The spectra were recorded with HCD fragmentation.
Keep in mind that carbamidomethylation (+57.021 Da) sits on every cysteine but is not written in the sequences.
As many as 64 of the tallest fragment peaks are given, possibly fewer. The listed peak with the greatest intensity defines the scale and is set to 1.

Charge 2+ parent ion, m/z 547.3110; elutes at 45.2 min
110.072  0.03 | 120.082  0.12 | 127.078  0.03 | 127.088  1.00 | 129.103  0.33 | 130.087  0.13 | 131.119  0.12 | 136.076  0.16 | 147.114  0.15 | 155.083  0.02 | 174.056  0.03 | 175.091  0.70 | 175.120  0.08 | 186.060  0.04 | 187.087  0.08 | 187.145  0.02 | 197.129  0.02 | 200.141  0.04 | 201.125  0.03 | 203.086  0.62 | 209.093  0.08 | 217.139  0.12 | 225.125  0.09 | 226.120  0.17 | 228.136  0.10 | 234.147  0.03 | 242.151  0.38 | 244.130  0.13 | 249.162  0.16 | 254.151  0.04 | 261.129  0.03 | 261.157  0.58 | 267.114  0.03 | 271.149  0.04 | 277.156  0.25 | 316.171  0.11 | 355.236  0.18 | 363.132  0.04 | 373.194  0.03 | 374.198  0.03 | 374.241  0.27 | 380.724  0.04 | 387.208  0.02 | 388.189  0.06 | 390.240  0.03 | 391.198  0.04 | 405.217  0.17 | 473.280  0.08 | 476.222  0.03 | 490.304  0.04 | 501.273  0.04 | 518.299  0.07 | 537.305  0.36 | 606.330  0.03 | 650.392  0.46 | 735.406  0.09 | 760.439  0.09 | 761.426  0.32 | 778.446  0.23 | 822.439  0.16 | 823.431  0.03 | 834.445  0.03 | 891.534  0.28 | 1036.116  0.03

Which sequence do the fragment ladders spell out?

Precursor record: m/z 547.3110 | charge 2+ | neutral mass 1092.607 Da.

Beginning at water plus a proton (19.018), read the y ions from the C-terminus:
y1 147.114: +128.096 = K
y2 261.157: +114.043 = N
y3 374.241: +113.084 = L/I
y4 537.305: +163.064 = Y
y5 650.392: +113.087 = L/I
y6 778.446: +128.054 = Q
y7 891.534: +113.088 = L/I
From the last y ion to the intact peptide (MH+): 202.08 = possibly A + M, or T + T (order not shown)

Reading the b ions from the N-terminus, with a proton (1.007) as the start:
b2 203.086: +202.079 = possibly A + M, or D + S, or T + T (order not shown)
b3 316.171: +113.085 = L/I

Sequence with mass gaps: [202.079 Da]LQLYLNK. Each L may be isoleucine.

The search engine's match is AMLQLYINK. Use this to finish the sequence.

202.079 = AM (calculated 202.078)
Calculated mass 1092.600 Da; observed 1092.607 Da.

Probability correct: 0.99
Explained peaks:
175.091	a2
203.086	b2
261.157	y2
650.392	y5
242.151	internal LQ
537.305	y4
129.103	y1-H2O
761.426	y6-NH3
891.534	y7
374.241	y3
277.156	internal LY
778.446	y6
355.236	internal LQL
405.217	internal QLY
136.076	immonium Y
249.162	internal LY-CO
147.114	y1
244.130	y2-NH3
130.087	y1-NH3
316.171	b3
228.136	internal IN
518.299	internal LQLY
391.198	internal YIN
200.141	internal IN-CO
390.240	internal LYI
373.194	internal MLQ